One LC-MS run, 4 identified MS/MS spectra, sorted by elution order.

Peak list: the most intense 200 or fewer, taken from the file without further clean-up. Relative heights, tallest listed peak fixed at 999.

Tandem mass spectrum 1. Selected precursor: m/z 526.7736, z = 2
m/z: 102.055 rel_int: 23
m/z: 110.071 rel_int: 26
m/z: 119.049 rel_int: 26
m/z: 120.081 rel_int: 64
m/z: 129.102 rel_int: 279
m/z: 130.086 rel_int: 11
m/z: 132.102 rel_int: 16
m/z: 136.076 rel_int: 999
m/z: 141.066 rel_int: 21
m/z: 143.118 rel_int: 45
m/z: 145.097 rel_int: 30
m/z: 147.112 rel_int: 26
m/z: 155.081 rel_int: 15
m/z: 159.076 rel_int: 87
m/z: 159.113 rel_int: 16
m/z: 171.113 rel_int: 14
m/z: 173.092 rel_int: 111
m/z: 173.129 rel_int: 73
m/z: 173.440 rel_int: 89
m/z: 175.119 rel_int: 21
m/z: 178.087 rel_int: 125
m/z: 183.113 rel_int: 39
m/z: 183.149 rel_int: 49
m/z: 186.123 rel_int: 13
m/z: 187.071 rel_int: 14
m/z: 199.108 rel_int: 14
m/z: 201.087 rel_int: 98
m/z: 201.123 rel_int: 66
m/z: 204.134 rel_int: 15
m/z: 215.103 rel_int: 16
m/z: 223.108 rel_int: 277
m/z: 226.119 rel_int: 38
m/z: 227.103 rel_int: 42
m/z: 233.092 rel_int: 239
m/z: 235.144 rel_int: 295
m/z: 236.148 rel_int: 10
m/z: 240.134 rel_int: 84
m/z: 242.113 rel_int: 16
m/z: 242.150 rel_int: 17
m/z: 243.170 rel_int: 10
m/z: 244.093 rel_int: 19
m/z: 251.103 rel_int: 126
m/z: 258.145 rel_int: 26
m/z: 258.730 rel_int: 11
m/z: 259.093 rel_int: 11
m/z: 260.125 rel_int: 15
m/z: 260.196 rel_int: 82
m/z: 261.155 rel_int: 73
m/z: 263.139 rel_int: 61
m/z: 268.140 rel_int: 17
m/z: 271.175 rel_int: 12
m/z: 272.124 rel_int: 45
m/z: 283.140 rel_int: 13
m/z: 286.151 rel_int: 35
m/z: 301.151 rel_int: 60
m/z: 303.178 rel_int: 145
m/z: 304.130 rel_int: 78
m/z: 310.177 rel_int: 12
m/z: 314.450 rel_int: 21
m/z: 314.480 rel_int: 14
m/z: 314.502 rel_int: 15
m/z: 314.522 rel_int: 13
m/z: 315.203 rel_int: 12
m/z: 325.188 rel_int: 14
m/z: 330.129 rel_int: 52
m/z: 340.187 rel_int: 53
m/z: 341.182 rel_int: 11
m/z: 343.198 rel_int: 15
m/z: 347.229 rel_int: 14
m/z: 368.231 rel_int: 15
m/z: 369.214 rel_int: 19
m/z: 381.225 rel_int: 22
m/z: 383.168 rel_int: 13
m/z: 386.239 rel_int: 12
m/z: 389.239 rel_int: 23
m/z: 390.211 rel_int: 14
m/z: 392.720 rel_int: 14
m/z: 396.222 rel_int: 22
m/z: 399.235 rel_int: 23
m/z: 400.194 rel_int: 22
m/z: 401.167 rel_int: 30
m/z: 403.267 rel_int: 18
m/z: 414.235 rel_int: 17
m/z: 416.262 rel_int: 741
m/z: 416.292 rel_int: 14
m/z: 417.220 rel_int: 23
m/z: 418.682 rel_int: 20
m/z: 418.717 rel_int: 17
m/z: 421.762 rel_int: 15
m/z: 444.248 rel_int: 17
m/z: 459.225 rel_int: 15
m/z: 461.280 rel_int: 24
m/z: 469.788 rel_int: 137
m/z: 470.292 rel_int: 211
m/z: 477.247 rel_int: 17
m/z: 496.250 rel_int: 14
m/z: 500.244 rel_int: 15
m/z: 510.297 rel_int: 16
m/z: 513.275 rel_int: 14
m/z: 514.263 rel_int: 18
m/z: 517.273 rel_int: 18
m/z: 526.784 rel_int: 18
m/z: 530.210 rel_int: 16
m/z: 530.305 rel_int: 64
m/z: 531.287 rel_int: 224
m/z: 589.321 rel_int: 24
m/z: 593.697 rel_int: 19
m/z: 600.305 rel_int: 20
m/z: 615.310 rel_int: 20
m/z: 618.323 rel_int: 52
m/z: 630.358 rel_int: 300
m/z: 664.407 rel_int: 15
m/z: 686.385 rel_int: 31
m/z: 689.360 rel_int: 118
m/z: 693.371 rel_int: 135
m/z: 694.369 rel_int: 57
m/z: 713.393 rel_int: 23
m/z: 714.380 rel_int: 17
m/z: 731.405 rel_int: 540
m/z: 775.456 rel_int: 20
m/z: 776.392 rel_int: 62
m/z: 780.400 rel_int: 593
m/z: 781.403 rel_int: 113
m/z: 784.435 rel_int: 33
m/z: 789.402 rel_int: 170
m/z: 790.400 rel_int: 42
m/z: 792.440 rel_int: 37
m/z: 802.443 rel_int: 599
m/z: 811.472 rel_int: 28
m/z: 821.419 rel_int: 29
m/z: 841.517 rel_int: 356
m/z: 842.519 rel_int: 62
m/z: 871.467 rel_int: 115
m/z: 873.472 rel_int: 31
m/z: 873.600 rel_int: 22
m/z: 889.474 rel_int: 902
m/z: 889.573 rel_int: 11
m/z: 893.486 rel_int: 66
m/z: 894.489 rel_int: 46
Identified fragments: y1 +L at 132.102; y3 +QR at 416.262; y4 +D at 531.287; y5 +V at 630.358; y6 +T at 731.405; y7 +A at 802.443; y8 +S at 889.474; b2 +YS at 251.103; y2-NH3 at 271.175; y3-NH3 at 399.235; y4-H2O at 513.275; y4-NH3 at 514.263; y6-H2O at 713.393; y6-NH3 at 714.380; y7-H2O at 784.435; y7-H2O++ at 392.720; y8-H2O at 871.467; b2-H2O at 233.092; b3-H2O at 304.130; a2 at 223.108; internal AT-CO at 145.097; internal AT-H2O at 155.081; internal AT at 173.092; internal TV-CO at 173.129; internal TV-H2O at 183.113; internal TV at 201.123; internal VD at 215.103; internal SAT-H2O at 242.113; internal DQ at 244.093; internal SAT at 260.125; internal DQR at 400.194; imm. Y at 136.076
Possible peptides:
  YSATVDQRL, very high, 99%
Mods: none | Elemental formula: C45H73N13O16 | Bonds covered: 7 of 8
Another precursor seems to contribute: SAISYINQR (2+, m/z 526.28): b2 at 159.076; y1 at 175.119; y2 at 303.178; y3 at 417.220; y4 at 530.305; y5 at 693.371; y6 at 780.400; y7 at 893.486

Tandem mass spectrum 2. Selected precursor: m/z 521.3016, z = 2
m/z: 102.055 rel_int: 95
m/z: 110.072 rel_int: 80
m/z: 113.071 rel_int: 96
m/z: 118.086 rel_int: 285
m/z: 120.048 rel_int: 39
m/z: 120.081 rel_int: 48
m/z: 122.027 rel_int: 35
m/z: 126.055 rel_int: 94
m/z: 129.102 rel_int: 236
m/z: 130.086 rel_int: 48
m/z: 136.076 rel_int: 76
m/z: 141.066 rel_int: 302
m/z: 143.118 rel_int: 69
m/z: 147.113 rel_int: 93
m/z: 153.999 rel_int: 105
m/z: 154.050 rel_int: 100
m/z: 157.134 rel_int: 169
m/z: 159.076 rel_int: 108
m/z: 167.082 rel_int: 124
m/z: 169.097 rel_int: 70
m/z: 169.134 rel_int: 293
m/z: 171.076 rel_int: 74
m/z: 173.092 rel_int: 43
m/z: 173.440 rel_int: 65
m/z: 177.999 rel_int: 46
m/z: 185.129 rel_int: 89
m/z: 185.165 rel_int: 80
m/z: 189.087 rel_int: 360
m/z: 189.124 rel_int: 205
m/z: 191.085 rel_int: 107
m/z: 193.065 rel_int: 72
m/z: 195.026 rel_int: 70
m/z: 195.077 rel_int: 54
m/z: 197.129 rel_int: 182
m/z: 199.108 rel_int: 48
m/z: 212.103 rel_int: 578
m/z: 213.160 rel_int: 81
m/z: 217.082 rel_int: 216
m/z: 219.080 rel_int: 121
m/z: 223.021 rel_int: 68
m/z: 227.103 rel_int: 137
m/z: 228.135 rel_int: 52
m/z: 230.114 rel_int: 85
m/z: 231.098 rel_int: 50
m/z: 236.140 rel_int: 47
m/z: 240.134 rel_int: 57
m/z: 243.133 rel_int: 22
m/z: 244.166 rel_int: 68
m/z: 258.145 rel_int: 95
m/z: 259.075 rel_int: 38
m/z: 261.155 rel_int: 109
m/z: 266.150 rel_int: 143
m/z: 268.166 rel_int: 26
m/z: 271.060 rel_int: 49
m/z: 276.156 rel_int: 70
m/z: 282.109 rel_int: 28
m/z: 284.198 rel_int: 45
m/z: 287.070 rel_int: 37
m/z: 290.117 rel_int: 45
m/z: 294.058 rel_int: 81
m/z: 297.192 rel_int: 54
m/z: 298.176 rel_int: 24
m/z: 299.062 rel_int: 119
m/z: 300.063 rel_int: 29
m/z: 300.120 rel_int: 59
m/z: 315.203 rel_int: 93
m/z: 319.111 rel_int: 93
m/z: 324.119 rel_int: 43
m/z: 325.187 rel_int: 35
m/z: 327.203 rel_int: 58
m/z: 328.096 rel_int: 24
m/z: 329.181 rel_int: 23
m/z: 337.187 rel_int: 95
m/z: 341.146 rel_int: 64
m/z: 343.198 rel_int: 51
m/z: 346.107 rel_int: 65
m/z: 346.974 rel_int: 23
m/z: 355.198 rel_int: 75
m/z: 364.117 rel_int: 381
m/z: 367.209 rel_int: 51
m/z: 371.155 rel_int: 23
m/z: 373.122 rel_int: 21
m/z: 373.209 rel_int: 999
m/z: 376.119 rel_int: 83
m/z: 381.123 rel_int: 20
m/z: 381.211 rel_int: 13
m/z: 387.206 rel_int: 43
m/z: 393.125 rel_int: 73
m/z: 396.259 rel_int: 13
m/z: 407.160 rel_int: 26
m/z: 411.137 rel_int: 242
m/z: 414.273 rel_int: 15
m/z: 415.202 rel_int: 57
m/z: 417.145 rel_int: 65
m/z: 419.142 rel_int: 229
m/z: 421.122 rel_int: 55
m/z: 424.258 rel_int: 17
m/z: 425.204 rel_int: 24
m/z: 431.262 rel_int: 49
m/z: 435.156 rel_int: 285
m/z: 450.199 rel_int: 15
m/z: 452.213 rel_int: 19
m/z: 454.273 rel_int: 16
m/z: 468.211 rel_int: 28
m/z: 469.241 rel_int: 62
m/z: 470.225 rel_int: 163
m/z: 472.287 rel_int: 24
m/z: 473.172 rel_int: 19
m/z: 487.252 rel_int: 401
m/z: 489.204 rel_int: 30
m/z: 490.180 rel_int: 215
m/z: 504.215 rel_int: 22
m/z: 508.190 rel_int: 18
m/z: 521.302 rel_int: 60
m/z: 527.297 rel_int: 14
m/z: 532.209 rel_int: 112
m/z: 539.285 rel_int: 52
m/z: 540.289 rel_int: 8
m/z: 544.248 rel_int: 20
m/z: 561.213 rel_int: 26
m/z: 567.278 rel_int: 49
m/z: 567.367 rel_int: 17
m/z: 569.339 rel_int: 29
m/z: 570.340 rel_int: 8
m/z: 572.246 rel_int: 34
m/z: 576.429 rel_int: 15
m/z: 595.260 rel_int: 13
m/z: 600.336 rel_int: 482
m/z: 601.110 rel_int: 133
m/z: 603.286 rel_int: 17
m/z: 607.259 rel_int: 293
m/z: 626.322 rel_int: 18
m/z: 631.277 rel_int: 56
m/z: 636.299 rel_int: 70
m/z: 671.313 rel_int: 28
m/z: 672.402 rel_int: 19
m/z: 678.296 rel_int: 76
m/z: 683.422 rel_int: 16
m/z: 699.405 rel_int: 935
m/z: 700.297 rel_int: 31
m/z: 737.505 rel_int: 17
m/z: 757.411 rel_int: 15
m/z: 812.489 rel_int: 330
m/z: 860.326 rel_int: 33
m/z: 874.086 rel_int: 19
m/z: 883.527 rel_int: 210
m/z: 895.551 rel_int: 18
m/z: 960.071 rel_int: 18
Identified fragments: y1 +K at 147.113; y2 +E at 276.156; y3 +P at 373.209; y4 +N at 487.252; y5 +I at 600.336; y6 +V at 699.405; y7 +I at 812.489; y8 +A at 883.527; b2 +GT at 159.076; b3 +A at 230.114; b4 +I at 343.198; y1-H2O at 129.102; y1-NH3 at 130.086; y2-H2O at 258.145; y3-H2O at 355.198; y4-H2O at 469.241; y4-NH3 at 470.225; b2-H2O at 141.066; b3-H2O at 212.103; b4-H2O at 325.187; b5-H2O at 424.258; a4 at 315.203; precursor++ at 521.302; internal AIV at 284.198; internal VIN at 327.203; internal NPE at 341.146; imm. E at 102.055
Possible peptides:
  GTAIVINPEK, very high, 99%
Mods: none | Elemental formula: C46H80N12O15 | Bonds covered: 8 of 9

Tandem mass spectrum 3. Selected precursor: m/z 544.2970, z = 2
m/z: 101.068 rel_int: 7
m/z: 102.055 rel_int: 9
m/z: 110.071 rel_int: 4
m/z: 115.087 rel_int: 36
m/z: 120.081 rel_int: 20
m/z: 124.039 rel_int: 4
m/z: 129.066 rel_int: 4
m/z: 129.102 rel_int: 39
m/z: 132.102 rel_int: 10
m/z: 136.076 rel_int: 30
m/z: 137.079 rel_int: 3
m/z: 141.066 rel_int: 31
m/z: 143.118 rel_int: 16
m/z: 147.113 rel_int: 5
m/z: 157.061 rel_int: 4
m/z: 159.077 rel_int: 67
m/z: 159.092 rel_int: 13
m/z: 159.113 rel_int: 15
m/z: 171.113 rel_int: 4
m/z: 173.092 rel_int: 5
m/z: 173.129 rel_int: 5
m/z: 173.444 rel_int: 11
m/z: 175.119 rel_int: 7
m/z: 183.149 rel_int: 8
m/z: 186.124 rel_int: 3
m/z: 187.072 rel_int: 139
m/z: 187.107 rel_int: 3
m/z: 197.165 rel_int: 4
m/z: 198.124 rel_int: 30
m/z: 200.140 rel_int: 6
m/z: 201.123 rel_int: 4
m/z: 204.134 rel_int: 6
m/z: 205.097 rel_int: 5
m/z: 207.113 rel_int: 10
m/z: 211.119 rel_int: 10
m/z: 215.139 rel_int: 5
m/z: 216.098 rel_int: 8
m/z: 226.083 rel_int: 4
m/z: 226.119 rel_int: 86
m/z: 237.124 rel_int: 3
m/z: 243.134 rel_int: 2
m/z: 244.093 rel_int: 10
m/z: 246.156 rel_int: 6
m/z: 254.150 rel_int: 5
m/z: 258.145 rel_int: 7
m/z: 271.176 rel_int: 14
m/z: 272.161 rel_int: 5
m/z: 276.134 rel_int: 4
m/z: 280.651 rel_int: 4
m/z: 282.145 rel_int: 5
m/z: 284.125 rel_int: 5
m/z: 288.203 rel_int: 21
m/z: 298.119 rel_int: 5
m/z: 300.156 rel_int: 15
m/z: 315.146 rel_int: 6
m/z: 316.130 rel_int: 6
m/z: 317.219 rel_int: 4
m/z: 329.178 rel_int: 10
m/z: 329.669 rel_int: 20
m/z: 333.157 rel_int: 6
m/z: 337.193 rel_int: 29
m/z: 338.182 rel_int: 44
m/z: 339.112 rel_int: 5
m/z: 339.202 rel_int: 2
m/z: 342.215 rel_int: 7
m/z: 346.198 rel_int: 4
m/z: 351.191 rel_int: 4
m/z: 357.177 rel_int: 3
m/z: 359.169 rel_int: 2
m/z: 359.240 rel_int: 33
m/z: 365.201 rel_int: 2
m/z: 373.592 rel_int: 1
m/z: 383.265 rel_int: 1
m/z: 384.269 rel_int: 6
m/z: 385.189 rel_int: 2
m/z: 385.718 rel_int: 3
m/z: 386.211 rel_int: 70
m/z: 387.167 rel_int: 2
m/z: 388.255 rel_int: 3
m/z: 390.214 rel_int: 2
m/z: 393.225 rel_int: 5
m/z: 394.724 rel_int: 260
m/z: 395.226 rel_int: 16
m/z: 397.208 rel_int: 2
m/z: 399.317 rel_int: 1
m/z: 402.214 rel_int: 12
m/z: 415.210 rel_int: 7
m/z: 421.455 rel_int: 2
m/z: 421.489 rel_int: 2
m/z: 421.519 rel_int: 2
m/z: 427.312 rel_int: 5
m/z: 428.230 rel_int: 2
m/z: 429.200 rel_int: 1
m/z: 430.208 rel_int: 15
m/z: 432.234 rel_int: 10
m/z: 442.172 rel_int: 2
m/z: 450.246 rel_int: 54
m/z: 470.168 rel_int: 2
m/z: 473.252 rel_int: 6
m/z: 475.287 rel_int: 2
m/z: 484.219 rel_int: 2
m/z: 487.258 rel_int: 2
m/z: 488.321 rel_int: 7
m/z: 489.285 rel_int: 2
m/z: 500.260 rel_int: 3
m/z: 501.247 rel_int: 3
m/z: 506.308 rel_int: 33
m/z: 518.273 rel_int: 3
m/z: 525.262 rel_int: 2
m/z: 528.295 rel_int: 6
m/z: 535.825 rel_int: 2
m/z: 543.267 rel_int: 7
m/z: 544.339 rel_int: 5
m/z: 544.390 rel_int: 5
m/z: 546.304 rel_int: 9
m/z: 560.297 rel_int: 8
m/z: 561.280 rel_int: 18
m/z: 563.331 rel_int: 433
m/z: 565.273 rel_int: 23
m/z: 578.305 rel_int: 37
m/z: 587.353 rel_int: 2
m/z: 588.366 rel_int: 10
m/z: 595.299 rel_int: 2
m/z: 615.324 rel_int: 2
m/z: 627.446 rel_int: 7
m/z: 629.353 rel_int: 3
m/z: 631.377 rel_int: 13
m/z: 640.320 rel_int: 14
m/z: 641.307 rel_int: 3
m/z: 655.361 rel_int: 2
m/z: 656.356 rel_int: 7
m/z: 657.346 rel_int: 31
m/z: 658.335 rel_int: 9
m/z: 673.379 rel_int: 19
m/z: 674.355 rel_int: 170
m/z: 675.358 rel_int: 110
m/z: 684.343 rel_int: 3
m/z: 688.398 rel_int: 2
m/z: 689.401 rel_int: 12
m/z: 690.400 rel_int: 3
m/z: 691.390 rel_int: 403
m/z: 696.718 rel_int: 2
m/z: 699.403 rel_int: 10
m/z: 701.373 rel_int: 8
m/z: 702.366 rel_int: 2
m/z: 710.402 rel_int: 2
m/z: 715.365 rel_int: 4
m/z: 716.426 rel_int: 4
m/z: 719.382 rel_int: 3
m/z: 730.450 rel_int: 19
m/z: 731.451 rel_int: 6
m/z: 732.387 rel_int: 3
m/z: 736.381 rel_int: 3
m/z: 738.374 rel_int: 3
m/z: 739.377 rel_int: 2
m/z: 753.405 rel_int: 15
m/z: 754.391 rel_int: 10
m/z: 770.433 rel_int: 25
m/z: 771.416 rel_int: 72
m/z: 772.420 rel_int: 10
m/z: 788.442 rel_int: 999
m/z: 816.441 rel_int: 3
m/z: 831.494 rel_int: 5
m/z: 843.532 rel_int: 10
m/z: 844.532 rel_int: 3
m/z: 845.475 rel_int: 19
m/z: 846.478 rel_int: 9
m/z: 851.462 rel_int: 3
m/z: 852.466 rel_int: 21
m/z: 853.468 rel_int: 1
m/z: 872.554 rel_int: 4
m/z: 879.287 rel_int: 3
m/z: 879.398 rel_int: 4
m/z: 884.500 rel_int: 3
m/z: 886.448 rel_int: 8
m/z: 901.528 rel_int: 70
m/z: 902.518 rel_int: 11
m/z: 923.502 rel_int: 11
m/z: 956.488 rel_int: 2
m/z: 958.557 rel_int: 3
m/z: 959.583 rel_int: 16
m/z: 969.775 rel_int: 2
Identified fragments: y1 +L at 132.102; y2 +R at 288.203; y3 +A at 359.240; y4 +F at 506.308; y5 +G at 563.331; y6 +Q at 691.390; y6++ at 346.198; y7 +P at 788.442; y7++ at 394.724; y8 +L at 901.528; b2 +GE at 187.072; b3 +L at 300.156; b4 +P at 397.208; b5 +Q at 525.262; b9 at 956.488; y2-NH3 at 271.176; y3-NH3 at 342.215; y4-NH3 at 489.285; y5-NH3 at 546.304; y7-NH3 at 771.416; y7-NH3++ at 386.211; y8-NH3 at 884.500; b3-H2O at 282.145; a2 at 159.077; a3 at 272.161; internal PQ-CO at 198.124; internal GF at 205.097; internal EL-CO at 215.139; internal PQ at 226.119; internal EL at 243.134; internal GFA at 276.134; internal QGF at 333.157; internal LPQ at 339.202; internal PQGF at 430.208; internal GFAR at 432.234; internal PQGFA at 501.247; internal PQGFAR at 657.346; imm. E at 102.055; imm. F at 120.081; y7++ iso1 at 395.226; y7-NH3 iso1 at 772.420
Possible peptides:
  GELPQGFARL, very high, 98%
Mods: none | Elemental formula: C49H78N14O14 | Bonds covered: 8 of 9

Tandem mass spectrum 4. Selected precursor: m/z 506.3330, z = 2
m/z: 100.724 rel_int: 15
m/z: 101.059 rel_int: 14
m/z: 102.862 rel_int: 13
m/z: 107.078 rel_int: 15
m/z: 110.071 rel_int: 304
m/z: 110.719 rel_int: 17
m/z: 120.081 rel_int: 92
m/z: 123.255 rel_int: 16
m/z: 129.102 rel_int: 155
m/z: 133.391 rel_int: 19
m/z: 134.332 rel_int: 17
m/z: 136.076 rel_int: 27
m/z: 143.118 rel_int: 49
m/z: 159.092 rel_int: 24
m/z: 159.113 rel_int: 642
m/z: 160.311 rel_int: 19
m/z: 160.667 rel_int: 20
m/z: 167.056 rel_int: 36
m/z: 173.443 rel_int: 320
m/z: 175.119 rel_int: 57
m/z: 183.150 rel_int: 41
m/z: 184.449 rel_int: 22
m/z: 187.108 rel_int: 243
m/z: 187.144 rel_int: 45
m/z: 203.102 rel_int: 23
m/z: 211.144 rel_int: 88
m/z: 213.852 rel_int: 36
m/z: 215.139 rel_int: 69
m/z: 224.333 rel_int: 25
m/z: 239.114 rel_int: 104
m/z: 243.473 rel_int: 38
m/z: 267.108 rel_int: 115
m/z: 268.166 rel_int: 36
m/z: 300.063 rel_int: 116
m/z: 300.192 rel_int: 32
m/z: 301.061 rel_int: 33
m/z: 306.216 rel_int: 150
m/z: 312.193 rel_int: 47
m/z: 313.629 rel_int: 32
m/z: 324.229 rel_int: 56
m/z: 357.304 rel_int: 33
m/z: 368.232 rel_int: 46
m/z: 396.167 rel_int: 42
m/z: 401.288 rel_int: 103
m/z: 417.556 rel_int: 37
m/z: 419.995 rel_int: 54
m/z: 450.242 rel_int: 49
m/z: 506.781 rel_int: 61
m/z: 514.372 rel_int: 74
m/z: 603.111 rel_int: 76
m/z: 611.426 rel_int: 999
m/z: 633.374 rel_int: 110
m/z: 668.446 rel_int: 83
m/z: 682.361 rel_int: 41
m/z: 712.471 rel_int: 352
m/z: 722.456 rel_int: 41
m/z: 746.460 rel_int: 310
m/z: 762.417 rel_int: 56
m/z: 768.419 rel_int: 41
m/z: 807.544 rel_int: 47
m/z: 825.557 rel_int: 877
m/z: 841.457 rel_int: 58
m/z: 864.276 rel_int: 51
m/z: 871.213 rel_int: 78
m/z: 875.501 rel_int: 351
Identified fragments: y1 +R at 175.119; y3 +LL at 401.288; y4 +L at 514.372; y5 +P at 611.426; y5++ at 306.216; y6 +T at 712.471; y7 +L at 825.557; b2 +SV at 187.108; b3 +L at 300.192; y7-H2O at 807.544; a2 at 159.113; internal PL-CO at 183.150; internal LT-CO at 187.144; internal PL at 211.144; internal LT at 215.139; internal LTP at 312.193; internal PLL at 324.229
Possible peptides:
  SVLTPLLLR, high, 95%
Mods: none | Elemental formula: C47H86N12O12 | Bonds covered: 6 of 8

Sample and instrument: Species of origin: Homo sapiens. No enzymatic digestion preceded the measurement of these peptides. The mass spectrometer used for acquisition was Orbitrap Fusion.